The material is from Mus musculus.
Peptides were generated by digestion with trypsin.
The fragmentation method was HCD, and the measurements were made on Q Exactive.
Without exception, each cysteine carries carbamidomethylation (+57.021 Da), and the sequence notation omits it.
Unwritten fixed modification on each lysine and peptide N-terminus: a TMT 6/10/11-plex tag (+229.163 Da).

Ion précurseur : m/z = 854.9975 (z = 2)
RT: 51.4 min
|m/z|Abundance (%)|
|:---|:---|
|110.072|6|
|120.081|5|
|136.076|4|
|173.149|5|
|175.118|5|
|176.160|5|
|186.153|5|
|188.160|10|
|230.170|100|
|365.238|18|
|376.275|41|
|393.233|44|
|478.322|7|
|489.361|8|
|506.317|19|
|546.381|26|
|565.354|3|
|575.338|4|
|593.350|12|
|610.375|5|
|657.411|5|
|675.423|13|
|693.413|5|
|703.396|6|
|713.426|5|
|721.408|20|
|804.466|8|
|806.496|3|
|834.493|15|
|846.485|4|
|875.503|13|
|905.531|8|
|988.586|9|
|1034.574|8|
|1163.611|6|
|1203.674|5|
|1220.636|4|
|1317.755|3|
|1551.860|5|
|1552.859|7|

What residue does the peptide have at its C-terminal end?
Lysine, written K.

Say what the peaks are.
ion	m/z
y(1) +K	376.275
y(2) +L	489.361
y(3) +G	546.381
y(4) +E	675.423
y(5) +E	804.466
y(6) +A	875.503
y(7) +L	988.586
y(9) +SQ	1203.674
b(1) +Y	393.233
b(2) +L	506.317
b(3) +S	593.350
b(4) +Q	721.408
b(5) +L	834.493
b(6) +A	905.531
b(7) +E	1034.574
b(8) +E	1163.611
b(9) +G	1220.636
y(4)-H2O	657.411
b(3)-H2O	575.338
b(4)-H2O	703.396
a(1)	365.238
a(2)	478.322
a(3)	565.354
a(4)	693.413
a(5)	806.496
prec-NH3++	846.485
imm Y	136.076
intact tag	230.170

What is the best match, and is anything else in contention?
YLSQLAEEGLK (confidence 99%)

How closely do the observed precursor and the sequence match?
Error -0.5 ppm vs. calculated m/z 854.9979.

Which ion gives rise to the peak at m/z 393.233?
m/z 393.233 is due to b(1), that is, the first residue (Y), charge 1+.

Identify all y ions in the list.
y1, y2, y3, y4, y5, y6, y7 and y9.